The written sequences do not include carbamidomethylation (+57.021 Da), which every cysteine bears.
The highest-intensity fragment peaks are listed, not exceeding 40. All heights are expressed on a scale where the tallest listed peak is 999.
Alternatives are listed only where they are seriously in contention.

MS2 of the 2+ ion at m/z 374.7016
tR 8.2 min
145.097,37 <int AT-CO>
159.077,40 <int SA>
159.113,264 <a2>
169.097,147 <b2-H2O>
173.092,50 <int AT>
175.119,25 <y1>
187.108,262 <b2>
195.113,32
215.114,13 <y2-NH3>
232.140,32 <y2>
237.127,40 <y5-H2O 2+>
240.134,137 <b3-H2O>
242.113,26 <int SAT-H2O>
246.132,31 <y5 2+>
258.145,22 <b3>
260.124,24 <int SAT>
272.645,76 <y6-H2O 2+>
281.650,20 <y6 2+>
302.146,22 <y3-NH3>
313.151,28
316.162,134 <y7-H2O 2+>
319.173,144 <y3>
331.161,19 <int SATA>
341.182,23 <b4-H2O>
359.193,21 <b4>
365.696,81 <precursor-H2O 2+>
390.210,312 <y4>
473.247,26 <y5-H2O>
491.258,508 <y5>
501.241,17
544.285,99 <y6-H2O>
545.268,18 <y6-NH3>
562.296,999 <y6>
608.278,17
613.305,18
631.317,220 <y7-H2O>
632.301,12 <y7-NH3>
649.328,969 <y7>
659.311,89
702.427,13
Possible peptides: {"VSATASGR": "high"}
Modified residues: none
Chemical formula: C29H53N11O12
Mass error: +1.5 ppm
Share of listed intensity explained: 96%
Backbone bonds with an ion: 7 of 7
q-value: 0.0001
Protein match: Acetyl-CoA carboxylase ACC1 (ACC1, S8FE00)
Protein's organism: Toxoplasma gondii

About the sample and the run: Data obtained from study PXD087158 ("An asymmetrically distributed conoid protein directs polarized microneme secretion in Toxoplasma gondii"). Taxon: Toxoplasma gondii ME49. The sample: extract: streptavidin enrichment of biotinylated proteins, in-gel tryptic digest. Protease: trypsin.